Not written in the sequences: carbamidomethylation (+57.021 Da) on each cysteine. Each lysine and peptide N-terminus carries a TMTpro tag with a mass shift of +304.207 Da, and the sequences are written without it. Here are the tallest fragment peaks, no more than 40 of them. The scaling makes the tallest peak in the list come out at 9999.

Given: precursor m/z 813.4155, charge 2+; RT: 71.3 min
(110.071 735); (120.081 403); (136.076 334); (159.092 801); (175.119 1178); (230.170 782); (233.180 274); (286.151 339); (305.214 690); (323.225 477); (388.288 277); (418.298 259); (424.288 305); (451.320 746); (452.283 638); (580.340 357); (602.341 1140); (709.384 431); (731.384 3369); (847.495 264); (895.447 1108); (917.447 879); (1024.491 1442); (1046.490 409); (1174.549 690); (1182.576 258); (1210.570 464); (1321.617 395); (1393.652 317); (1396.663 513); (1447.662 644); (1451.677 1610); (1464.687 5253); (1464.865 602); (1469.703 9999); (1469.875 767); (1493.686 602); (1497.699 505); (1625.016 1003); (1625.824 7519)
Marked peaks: 175.12 [y1], 602.34 [y4], 731.38 [y5], 917.45 [y7], 1046.49 [y8], 1174.55 [y9], 452.28 [b1], 580.34 [b2], 709.38 [b3], 895.45 [b5], 1024.49 [b6], 1210.57 [b7], 286.15 [y2-NH3], 424.29 [a1], 1182.58 [a7], 1625.82 [prec], 120.08 [immonium F], 159.09 [immonium W], 305.21 [intact tag]
Match: FQEADEWLQR, 99%
Modifications: only the fixed ones
Error: -0.3 ppm
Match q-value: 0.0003

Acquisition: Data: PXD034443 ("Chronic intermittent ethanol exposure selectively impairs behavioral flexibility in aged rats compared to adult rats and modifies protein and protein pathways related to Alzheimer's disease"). The specimen is from Rattus norvegicus. Conditions of this sample: material: hippocampus; time: young adult (8 weeks old at start); tmt mix: ethanol gavage and water gavage rats; fraction: 19. Digest: trypsin. Instrument = Q Exactive HF.